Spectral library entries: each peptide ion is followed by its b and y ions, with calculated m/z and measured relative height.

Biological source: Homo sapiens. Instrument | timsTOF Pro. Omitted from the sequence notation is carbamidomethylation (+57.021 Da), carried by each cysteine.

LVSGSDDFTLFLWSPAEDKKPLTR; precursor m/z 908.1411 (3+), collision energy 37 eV
213.160; 999 = b2
300.192; 425 = b3
357.213; 749 = b4
444.245; 637 = b5
486.303; 699 = y4
577.830; 912 = y10++
621.346; 861 = y11++
674.299; 724 = b7
714.386; 849 = y12++
770.928; 587 = y13++
821.368; 912 = b8
844.462; 524 = y14++
951.528; 961 = y16++
1025.062; 824 = y17++
1035.499; 425 = b10
1082.575; 874 = y18++
1140.089; 562 = y19++
1182.568; 412 = b11
1183.605; 587 = y20++
1212.116; 787 = y21++
1241.685; 799 = y11
1255.632; 724 = y22++

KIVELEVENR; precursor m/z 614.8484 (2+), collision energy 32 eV
242.186; 901 = b2
289.162; 560 = y2
341.255; 512 = b3
418.204; 987 = y3
470.297; 268 = b4
517.273; 853 = y4
583.381; 512 = b5
646.315; 999 = y5
712.424; 609 = b6
759.400; 609 = y6
811.492; 463 = b7
888.442; 804 = y7
987.511; 792 = y8
1100.595; 755 = y9

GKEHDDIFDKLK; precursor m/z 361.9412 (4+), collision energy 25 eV
226.616; 999 = b4++
260.197; 574 = y2
341.643; 212 = b6++
388.292; 315 = y3
452.225; 228 = b4
503.319; 535 = y4
567.252; 102 = b5
593.280; 275 = b10++
650.387; 322 = y5
682.279; 582 = b6
795.363; 94 = b7

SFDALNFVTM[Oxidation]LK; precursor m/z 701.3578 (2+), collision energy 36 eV
235.108; 217 = b2
350.135; 999 = b3
407.232; 155 = y3
421.172; 354 = b4
508.280; 230 = y4
534.256; 87 = b5
607.348; 422 = y5
754.417; 366 = y6
868.460; 174 = y7
981.544; 248 = y8
1255.603; 335 = b11

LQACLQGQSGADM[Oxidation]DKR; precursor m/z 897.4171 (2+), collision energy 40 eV
242.150; 999 = b2
303.214; 592 = y2
313.187; 88 = b3
418.241; 451 = y3
473.218; 769 = b4
565.276; 416 = y4
586.302; 513 = b5
680.303; 336 = y5
714.360; 637 = b6
751.340; 539 = y6
771.382; 195 = b7
808.362; 530 = y7
895.394; 813 = y8
899.440; 583 = b8
986.472; 212 = b9
1023.452; 362 = y9
1080.474; 477 = y10
1208.532; 804 = y11
1321.616; 88 = y12
1376.593; 619 = b13
1481.647; 318 = y13

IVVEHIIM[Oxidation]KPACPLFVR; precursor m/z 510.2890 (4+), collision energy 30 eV
316.200; 564 = y5++
396.215; 153 = y6++
421.256; 359 = y3
480.260; 336 = y8++
534.340; 252 = y4
544.308; 252 = y9++
578.330; 907 = b5
631.393; 999 = y5
691.414; 458 = b6
730.909; 389 = y12++
791.423; 420 = y6
862.460; 381 = y7
959.513; 595 = y8
1087.608; 320 = y9

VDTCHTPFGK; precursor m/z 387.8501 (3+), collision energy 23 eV
204.134; 284 = y2
343.685; 965 = y6++
351.203; 999 = y3
423.700; 579 = y7++
448.255; 738 = y4
474.224; 772 = y8++
549.303; 919 = y5
686.362; 477 = y6
846.393; 772 = y7

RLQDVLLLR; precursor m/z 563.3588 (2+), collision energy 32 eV
288.203; 213 = y2
398.251; 254 = b3
401.287; 364 = y3
513.278; 999 = b4
514.371; 118 = y4
612.346; 349 = b5
613.440; 831 = y5
725.430; 455 = b6
728.466; 316 = y6
838.515; 210 = b7
856.525; 417 = y7
951.599; 168 = b8
969.609; 290 = y8

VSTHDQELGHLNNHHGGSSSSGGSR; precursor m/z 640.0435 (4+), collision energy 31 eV
376.194; 733 = y4
463.226; 839 = y5
488.216; 826 = y11++
550.258; 999 = y6
637.290; 693 = y7
724.322; 826 = y8
781.344; 453 = y9
797.342; 360 = b7
838.365; 946 = y10
880.912; 853 = y18++
967.448; 559 = b9
1148.508; 146 = b23++

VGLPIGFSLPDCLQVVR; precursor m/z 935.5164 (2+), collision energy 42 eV
274.187; 415 = y2
367.234; 999 = b4
373.256; 537 = y3
480.318; 547 = b5
501.314; 481 = y4
537.340; 405 = b6
614.398; 311 = y5
684.408; 396 = b7
771.440; 905 = b8
774.429; 631 = y6
884.524; 923 = b9
889.456; 537 = y7
986.509; 302 = y8
1099.593; 104 = y9
1186.625; 565 = y10
1333.693; 509 = y11

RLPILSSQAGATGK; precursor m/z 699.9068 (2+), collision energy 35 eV
270.192; 731 = b2
305.182; 611 = y3
376.219; 379 = y4
433.241; 342 = y5
480.329; 407 = b4
504.278; 351 = y6
593.413; 999 = b5
719.368; 555 = y8
767.477; 92 = b7
806.400; 721 = y9
895.536; 240 = b8
919.484; 185 = y10
966.573; 435 = b9
1023.595; 102 = b10
1094.632; 453 = b11
1129.621; 259 = y12
1195.679; 546 = b12
1252.701; 92 = b13

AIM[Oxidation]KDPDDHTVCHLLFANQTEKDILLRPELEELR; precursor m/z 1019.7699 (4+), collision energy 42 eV
288.203; 999 = y2
332.164; 391 = b3
417.246; 340 = y3
460.259; 608 = b4
575.286; 731 = b5
768.832; 587 = b13++
787.365; 463 = b7
825.374; 453 = b14++
876.996; 690 = y14++
885.468; 628 = y7
955.450; 659 = b16++
1048.571; 577 = y17++
1112.020; 598 = b19++
1157.624; 216 = y19++
1214.166; 360 = y20++

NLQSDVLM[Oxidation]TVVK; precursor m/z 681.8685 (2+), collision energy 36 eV
345.250; 932 = y3
356.193; 882 = b3
706.417; 183 = y6
805.485; 366 = y7
920.512; 899 = y8
1135.603; 999 = y10